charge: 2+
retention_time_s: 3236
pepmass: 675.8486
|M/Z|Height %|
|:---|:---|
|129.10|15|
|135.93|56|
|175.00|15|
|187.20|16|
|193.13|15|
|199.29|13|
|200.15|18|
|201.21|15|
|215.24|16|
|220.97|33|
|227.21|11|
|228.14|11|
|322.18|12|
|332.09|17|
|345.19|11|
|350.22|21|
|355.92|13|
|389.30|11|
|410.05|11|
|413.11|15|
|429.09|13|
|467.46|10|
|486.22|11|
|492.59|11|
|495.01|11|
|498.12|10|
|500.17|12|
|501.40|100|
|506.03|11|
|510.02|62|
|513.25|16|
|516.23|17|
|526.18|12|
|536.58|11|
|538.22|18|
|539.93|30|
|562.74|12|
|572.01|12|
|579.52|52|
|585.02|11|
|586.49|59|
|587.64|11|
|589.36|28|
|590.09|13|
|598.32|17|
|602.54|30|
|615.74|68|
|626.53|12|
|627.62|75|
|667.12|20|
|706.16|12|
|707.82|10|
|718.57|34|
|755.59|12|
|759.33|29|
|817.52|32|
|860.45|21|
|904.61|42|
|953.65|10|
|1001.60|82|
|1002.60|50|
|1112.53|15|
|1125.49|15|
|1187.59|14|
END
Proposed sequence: YGEPSIESVLTR
Posterior probability: 99%
PTMs: none
Chemical formula: C59H95N15O21
Monoisotopic mass: 1349.6827 Da
Precursor mass error: -0.0 ppm
Matched intensity: 31%
Cleavages seen: 6 of 11
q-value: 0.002
Residues whose order the peaks leave open: I6-V9, L10-R12
Matched peaks: 193.13 -> a2 | 220.97 -> b2 | 322.18 -> a3 | 332.09 -> b3-H2O | 350.22 -> b3 | 389.30 -> y3 | 501.40 -> y9 2+ | 516.23 -> b5-H2O | 667.12 -> parent-H2O 2+ | 817.52 -> y7 | 904.61 -> y8 | 1001.60 -> y9 | 1002.60 -> y9 13C | 1187.59 -> y11

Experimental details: The digestion used trypsin. For these measurements the instrument was Orbitrap Fusion and fragmentation was done by HCD. Expect fragment mass errors of up to 0.5 m/z.